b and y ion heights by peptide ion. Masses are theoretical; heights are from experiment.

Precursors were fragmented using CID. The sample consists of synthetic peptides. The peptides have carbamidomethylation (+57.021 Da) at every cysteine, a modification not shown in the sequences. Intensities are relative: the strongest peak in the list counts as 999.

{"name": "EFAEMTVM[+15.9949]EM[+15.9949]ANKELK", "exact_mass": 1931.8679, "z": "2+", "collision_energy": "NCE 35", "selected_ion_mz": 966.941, "data": [[277.118, 3, "b2"], [348.155, 21, "b3"], [389.239, 32, "y3"], [477.198, 25, "b4"], [517.334, 40, "y4"], [563.268, 20, "y9++"], [608.238, 37, "b5"], [631.377, 108, "y5"], [663.326, 36, "y11++"], [702.414, 79, "y6"], [709.286, 48, "b6"], [728.846, 92, "y12++"], [793.367, 72, "y13++"], [808.355, 42, "b7"], [828.886, 103, "y14++"], [837.346, 75, "b14++"], [849.450, 80, "y7"], [893.888, 224, "b15++"], [902.420, 999, "y15++"], [955.390, 92, "b8"], [978.492, 45, "y8"], [1084.433, 15, "b9"], [1125.528, 134, "y9"], [1224.596, 63, "y10"], [1231.468, 20, "b10"], [1302.505, 26, "b11"], [1325.644, 125, "y11"], [1416.548, 35, "b12"], [1456.684, 37, "y12"], [1544.643, 16, "b13"], [1585.727, 12, "y13"], [1656.764, 32, "y14"], [1673.686, 71, "b14"], [1786.770, 81, "b15"], [1803.833, 6, "y15"]]}

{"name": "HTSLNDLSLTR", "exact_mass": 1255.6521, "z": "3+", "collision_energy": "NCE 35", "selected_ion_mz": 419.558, "data": [[120.061, 17, "b2++"], [175.119, 75, "y1"], [195.129, 12, "y3++"], [220.119, 8, "b4++"], [238.645, 61, "y4++"], [239.114, 61, "b2"], [276.167, 197, "y2"], [277.140, 79, "b5++"], [295.187, 51, "y5++"], [326.146, 18, "b3"], [334.654, 178, "b6++"], [352.701, 25, "y6++"], [389.251, 325, "y3"], [391.196, 880, "b7++"], [434.712, 307, "b8++"], [439.230, 47, "b4"], [466.264, 7, "y8++"], [476.283, 999, "y4"], [491.254, 44, "b9++"], [509.780, 2, "y9++"], [541.777, 55, "b10++"], [553.273, 48, "b5"], [560.304, 3, "y10++"], [589.367, 43, "y5"], [668.300, 470, "b6"], [704.394, 23, "y6"], [781.384, 30, "b7"], [818.437, 1, "y7"], [868.416, 6, "b8"], [981.500, 2, "b9"]]}

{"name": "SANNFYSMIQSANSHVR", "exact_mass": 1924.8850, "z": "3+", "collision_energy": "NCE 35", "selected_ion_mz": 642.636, "data": [[206.127, 1, "y3++"], [273.119, 9, "b3"], [274.187, 8, "y2"], [306.664, 5, "y5++"], [342.183, 23, "y6++"], [385.699, 28, "y7++"], [387.162, 28, "b4"], [411.246, 18, "y3"], [449.728, 26, "y8++"], [498.278, 22, "y4"], [506.270, 70, "y9++"], [534.231, 107, "b5"], [571.790, 79, "y10++"], [612.321, 42, "y5"], [683.358, 23, "y6"], [697.294, 999, "b6"], [770.372, 414, "y13++"], [770.390, 414, "y7"], [784.326, 16, "b7"], [826.860, 15, "b15++"], [876.394, 199, "b16++"], [898.449, 33, "y8"], [915.367, 13, "b8"], [919.934, 5, "y16++"], [1011.533, 12, "y9"], [1142.573, 1, "y10"], [1156.509, 4, "b10"], [1229.606, 1, "y11"], [1243.541, 1, "b11"], [1392.669, 1, "y12"]]}

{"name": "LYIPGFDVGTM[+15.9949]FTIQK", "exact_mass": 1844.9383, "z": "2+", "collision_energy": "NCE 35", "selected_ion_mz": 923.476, "data": [[275.171, 2, "y2"], [277.155, 15, "b2"], [388.255, 22, "y3"], [390.239, 17, "b3"], [471.242, 2, "y8++"], [487.292, 3, "b4"], [489.303, 7, "y4"], [544.313, 5, "b5"], [578.289, 11, "y10++"], [636.372, 13, "y5"], [691.381, 15, "b6"], [728.861, 999, "y13++"], [783.407, 13, "y6"], [785.403, 159, "y14++"], [806.408, 17, "b7"], [866.934, 32, "y15++"], [884.455, 23, "y7"], [905.477, 191, "b8"], [941.476, 48, "y8"], [962.498, 16, "b9"], [1040.544, 36, "y9"], [1063.546, 5, "b10"], [1155.571, 42, "y10"], [1210.581, 7, "b11"], [1302.640, 9, "y11"], [1357.650, 7, "b12"], [1359.661, 12, "y12"], [1456.714, 108, "y13"], [1458.697, 24, "b13"], [1569.798, 4, "y14"], [1571.781, 14, "b14"], [1699.840, 6, "b15"], [1732.861, 1, "y15"]]}

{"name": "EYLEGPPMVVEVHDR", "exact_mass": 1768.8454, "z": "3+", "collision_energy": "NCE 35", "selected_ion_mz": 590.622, "data": [[175.119, 8, "y1"], [214.106, 1, "y3++"], [290.146, 9, "y2"], [293.113, 45, "b2"], [328.162, 14, "y5++"], [377.696, 11, "y6++"], [406.197, 18, "b3"], [427.205, 30, "y3"], [427.230, 30, "y7++"], [492.750, 11, "y8++"], [526.273, 23, "y4"], [535.240, 37, "b4"], [541.277, 121, "y9++"], [618.314, 999, "y11++"], [655.316, 29, "y5"], [682.835, 816, "y12++"], [689.314, 25, "b6"], [739.377, 277, "y13++"], [740.861, 5, "b13++"], [754.384, 60, "y6"], [786.367, 5, "b7"], [798.374, 40, "b14++"], [853.453, 23, "y7"], [917.407, 3, "b8"], [984.493, 13, "y8"], [1016.476, 5, "b9"], [1081.546, 10, "y9"], [1244.587, 1, "b11"]]}

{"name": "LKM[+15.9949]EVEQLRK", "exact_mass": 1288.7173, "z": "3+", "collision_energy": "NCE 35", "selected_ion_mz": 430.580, "data": [[147.113, 23, "y1"], [152.111, 1, "y2++"], [195.114, 8, "b3++"], [208.653, 9, "y3++"], [242.186, 122, "b2"], [259.636, 18, "b4++"], [272.682, 145, "y4++"], [303.214, 48, "y2"], [309.170, 22, "b5++"], [337.203, 59, "y5++"], [373.691, 38, "b6++"], [386.737, 191, "y6++"], [389.222, 24, "b3"], [416.298, 176, "y3"], [437.721, 4, "b7++"], [451.259, 57, "y7++"], [518.264, 79, "b4"], [524.776, 999, "y8++"], [544.357, 228, "y4"], [572.313, 128, "b9++"], [588.824, 499, "y9++"], [617.333, 51, "b5"], [673.399, 124, "y5"], [746.375, 64, "b6"], [772.468, 32, "y6"], [874.434, 7, "b7"], [901.510, 7, "y7"], [987.518, 1, "b8"], [1048.546, 2, "y8"]]}

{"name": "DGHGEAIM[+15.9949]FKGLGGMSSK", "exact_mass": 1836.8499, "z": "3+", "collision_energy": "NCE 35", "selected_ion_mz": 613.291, "data": [[173.056, 3, "b2"], [184.072, 1, "b4++"], [234.145, 20, "y2"], [255.123, 11, "y5++"], [284.112, 2, "b6++"], [310.115, 123, "b3"], [321.177, 39, "y3"], [340.176, 17, "y7++"], [367.136, 48, "b4"], [414.171, 23, "b8++"], [432.734, 76, "y9++"], [452.217, 15, "y4"], [487.705, 21, "b9++"], [496.179, 92, "b5"], [506.268, 81, "y10++"], [509.239, 47, "y5"], [551.753, 60, "b10++"], [566.260, 176, "y6"], [567.216, 172, "b6"], [579.786, 194, "y11++"], [580.264, 194, "b11++"], [636.806, 79, "b12++"], [671.846, 182, "y13++"], [679.344, 101, "y7"], [680.300, 168, "b7"], [693.827, 27, "b14++"], [736.366, 729, "y8"], [736.368, 729, "y14++"], [759.347, 41, "b15++"], [764.879, 999, "y15++"], [802.863, 121, "b16++"], [827.335, 132, "b8"], [833.408, 20, "y16++"], [846.379, 107, "b17++"], [861.919, 32, "y17++"], [864.461, 58, "y9"], [974.404, 137, "b9"], [1011.529, 62, "y10"], [1102.499, 9, "b10"], [1158.565, 11, "y11"], [1159.520, 4, "b11"], [1272.604, 2, "b12"], [1329.626, 1, "b13"]]}

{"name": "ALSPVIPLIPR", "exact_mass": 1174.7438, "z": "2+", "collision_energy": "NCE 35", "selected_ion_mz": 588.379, "data": [[175.119, 11, "y1"], [185.128, 14, "b2"], [272.160, 160, "b3"], [272.172, 160, "y2"], [298.200, 10, "y5++"], [354.742, 15, "y6++"], [369.213, 13, "b4"], [385.256, 21, "y3"], [404.276, 9, "y7++"], [452.803, 999, "y8++"], [468.282, 46, "b5"], [496.319, 622, "y9++"], [498.340, 28, "y4"], [581.366, 170, "b6"], [595.393, 395, "y5"], [678.419, 6, "b7"], [708.477, 82, "y6"], [791.503, 12, "b8"], [807.545, 22, "y7"], [904.587, 301, "b9"], [904.598, 301, "y8"], [991.630, 55, "y9"], [1001.639, 10, "b10"]]}